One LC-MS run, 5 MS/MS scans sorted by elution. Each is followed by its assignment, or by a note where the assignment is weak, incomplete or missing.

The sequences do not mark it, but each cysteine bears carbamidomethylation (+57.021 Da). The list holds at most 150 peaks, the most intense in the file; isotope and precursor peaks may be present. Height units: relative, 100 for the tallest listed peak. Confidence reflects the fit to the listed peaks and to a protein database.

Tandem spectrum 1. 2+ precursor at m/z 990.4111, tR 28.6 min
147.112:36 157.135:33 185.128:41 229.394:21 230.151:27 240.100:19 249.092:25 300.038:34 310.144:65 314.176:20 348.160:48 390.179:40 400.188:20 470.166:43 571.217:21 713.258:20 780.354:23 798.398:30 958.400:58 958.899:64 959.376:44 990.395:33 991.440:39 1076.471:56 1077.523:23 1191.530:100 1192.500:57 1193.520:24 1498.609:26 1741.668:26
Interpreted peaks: y1 at 147.11, y2 at 310.14, y3 at 470.17, y4 at 571.22, b2 at 185.13, b3 at 314.18, b7 at 798.40, b10 at 1191.53, a2 at 157.14
Top hit: LAEQAERYDDM(ox)ATCM(diox)K
Chance of being right: 85%
Also possible: -

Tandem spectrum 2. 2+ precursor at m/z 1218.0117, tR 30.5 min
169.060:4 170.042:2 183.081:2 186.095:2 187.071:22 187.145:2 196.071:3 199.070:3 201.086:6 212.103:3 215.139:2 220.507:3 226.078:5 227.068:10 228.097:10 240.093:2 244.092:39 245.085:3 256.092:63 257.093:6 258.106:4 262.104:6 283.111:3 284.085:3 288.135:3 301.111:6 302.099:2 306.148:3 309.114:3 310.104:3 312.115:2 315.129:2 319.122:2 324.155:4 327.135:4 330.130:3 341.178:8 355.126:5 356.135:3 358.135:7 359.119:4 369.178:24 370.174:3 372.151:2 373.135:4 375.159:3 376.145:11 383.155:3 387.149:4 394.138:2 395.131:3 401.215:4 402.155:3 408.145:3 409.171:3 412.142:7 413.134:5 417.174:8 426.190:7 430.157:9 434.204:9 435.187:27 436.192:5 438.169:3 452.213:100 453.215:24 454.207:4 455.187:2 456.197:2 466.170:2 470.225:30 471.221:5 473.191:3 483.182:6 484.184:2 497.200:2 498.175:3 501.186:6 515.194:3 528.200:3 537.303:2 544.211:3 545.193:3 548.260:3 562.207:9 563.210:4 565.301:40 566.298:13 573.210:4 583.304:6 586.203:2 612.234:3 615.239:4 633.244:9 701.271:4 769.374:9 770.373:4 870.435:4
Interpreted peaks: y2 at 262.10, y3 at 319.12, y4 at 376.15, y6 at 562.21, y7 at 633.24, b2 at 256.09, b3 at 369.18, b4 at 470.23, b5 at 583.30, b6 at 769.37, b7 at 870.44, y2-H2O at 244.09, y3-H2O at 301.11, y3-NH3 at 302.10, y4-H2O at 358.14, y4-NH3 at 359.12, y6-NH3 at 545.19, y7-H2O at 615.24, b4-H2O at 452.21, b5-H2O at 565.30, a2 at 228.10, a3 at 341.18, int GE-H2O at 169.06, int GE at 187.07, int LT-CO at 187.15, int EA at 201.09, int LT at 215.14, int EAG at 258.11, int WT at 288.14, int AGEG at 315.13, int EAE at 330.13, int GDEA at 373.14, int EAGE at 387.15, int TLW at 401.22, int QGDE at 430.16, b2 M+1 at 257.09, b4-H2O M+1 at 453.22, y6 M+1 at 563.21, b6 M+1 at 770.37
Top hit: (+26)-DNLTLWTSDTQGDEAEAGEGGEN
Chance of being right: 90%
Also possible: -

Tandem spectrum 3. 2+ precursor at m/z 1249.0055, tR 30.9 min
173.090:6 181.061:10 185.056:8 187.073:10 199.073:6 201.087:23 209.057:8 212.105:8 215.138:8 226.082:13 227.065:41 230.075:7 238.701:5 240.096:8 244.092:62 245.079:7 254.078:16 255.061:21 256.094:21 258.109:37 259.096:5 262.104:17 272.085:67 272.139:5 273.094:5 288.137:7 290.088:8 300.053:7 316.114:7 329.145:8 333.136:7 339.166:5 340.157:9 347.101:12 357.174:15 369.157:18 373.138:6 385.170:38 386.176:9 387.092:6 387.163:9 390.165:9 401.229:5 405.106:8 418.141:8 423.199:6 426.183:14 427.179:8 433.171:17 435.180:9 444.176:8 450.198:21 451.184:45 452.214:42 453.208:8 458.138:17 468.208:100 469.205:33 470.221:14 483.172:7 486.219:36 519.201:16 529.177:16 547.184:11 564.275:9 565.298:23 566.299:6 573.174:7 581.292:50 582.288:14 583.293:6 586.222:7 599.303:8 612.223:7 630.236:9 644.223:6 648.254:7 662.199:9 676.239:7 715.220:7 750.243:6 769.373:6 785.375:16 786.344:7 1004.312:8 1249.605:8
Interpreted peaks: y2 at 262.10, y3 at 333.14, y4 at 390.17, y5 at 519.20, b2 at 272.09, b3 at 385.17, b4 at 486.22, b5 at 599.30, b6 at 785.38, y2-NH3 at 245.08, y3-NH3 at 316.11, y4-NH3 at 373.14, b2-H2O at 254.08, b2-NH3 at 255.06, b4-H2O at 468.21, b5-H2O at 581.29, b5-NH3 at 582.29, a2 at 244.09, a3 at 357.17, int AE-CO at 173.09, int AE at 201.09, int LT at 215.14, int AGE-H2O at 240.10, int AGE at 258.11, int AAEG at 329.15, int CDA at 347.10, int ECD-H2O at 387.09, int ECD at 405.11, b3 M+1 at 386.18, b5-NH3 M+1 at 583.29
Top hit: (ac)-DNLTLWTSDSAGEECDAAEGAEN
Chance of being right: 40%
Also possible: -

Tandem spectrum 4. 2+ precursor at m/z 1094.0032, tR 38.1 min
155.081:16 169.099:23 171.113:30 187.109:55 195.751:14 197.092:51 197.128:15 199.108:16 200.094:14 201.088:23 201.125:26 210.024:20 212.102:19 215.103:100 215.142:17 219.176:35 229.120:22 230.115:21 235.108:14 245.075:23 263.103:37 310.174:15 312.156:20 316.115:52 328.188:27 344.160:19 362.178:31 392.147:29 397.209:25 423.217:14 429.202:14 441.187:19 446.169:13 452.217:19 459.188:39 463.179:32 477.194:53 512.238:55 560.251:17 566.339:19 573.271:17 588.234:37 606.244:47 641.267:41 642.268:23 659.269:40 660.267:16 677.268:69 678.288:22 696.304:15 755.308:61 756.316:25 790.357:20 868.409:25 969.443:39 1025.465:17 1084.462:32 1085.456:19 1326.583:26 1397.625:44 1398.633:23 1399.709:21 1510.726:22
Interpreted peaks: y2 at 310.17, y3 at 397.21, y4 at 512.24, y5 at 641.27, y6 at 755.31, y7 at 868.41, y8 at 969.44, y9 at 1084.46, y11 at 1326.58, y12 at 1397.63, y13 at 1510.73, b2 at 215.10, b4 at 477.19, b5 at 606.24, b6 at 677.27, b7 at 790.36, b2-H2O at 197.09, b3-H2O at 344.16, b4-H2O at 459.19, b5-H2O at 588.23, b6-H2O at 659.27, a2 at 187.11, int EA at 201.09, int FD-CO at 235.11, int DE at 245.08, int FD at 263.10, int AFDE at 463.18, y5 M+1 at 642.27, b6-H2O M+1 at 660.27, y6 M+1 at 756.32, y9 M+1 at 1085.46, y12 M+1 at 1398.63
Top hit: (ac)-TAFDEAIAELDTLNEDSYK
Chance of being right: 90%
Also possible: -

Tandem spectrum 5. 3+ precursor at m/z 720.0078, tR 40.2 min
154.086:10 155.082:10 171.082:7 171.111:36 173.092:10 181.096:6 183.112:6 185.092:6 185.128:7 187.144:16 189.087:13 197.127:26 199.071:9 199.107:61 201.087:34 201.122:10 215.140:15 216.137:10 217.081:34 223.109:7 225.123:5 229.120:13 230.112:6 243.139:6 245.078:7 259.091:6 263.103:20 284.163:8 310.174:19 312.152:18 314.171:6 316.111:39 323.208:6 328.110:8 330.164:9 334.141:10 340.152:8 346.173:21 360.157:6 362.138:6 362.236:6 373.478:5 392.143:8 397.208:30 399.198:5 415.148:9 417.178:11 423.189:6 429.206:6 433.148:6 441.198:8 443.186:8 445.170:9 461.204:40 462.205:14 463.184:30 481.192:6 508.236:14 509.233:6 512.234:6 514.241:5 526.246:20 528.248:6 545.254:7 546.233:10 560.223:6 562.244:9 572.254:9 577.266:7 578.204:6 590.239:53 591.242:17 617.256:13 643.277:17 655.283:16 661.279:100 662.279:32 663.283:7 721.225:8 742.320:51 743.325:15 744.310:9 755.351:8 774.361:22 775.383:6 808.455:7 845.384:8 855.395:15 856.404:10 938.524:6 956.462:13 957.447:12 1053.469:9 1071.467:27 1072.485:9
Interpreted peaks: y2 at 310.17, y3 at 397.21, y4 at 526.25, y5 at 655.28, y6 at 742.32, y7 at 855.40, y8 at 956.46, y9 at 1071.47, b2 at 199.11, b3 at 346.17, b4 at 461.20, b5 at 590.24, b6 at 661.28, b7 at 774.36, b8 at 845.38, y4-H2O at 508.24, y9-H2O at 1053.47, b2-H2O at 181.10, b4-H2O at 443.19, b6-H2O at 643.28, a2 at 171.11, a5 at 562.24, int EA-CO at 173.09, int LS-H2O at 183.11, int AI at 185.13, int DT-CO at 189.09, int DT-H2O at 199.07, int EA at 201.09, int LS at 201.12, int DT at 217.08, int EE at 259.09, int FD at 263.10, int LDT-H2O at 312.15, int EAI at 314.17, int DEA at 316.11, int LDT at 330.16, int FDE at 392.14, b4 M+1 at 462.21, b5 M+1 at 591.24, b6 M+1 at 662.28, b6 M+2 at 663.28, y6 M+1 at 743.33, y7 M+1 at 856.40
Top hit: (+26)-TAFDEAIAELDTLSEESYK
Chance of being right: 90%
Also possible: -

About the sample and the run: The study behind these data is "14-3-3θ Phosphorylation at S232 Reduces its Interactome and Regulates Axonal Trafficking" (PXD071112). The sample was prepared from Mus musculus. Recorded for this sample: material: cerebral cortex; genotype: Cre control; sex: male; time: 3 months of age; extract: anti-14-3-3θ immunoprecipitation. Proteins were proteolysed with trypsin. Spectra were acquired by HCD fragmentation; the instrument was LTQ Orbitrap Velos.